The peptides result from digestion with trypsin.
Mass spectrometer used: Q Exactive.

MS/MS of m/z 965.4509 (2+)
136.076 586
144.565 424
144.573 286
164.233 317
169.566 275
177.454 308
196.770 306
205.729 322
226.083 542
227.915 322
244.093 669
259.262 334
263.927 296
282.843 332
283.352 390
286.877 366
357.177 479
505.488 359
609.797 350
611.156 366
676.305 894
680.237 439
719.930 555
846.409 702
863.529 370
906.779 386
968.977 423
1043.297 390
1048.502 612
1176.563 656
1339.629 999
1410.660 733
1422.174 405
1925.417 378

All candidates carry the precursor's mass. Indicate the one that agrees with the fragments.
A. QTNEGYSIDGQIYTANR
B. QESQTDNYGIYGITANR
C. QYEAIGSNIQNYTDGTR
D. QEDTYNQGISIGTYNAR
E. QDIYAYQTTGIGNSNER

Answer: E
Ion matches (b and y): 0 for A, 0 for B, 0 for C, 0 for D and 8 for E.

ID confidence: very strong, 99%
Annotated peaks: 676.305 (y6), 846.409 (y8), 1048.502 (y10), 1176.563 (y11), 1339.629 (y12), 1410.660 (y13), 244.093 (b2), 357.177 (b3), 226.083 (b2-18), 136.076 (Imm-Y)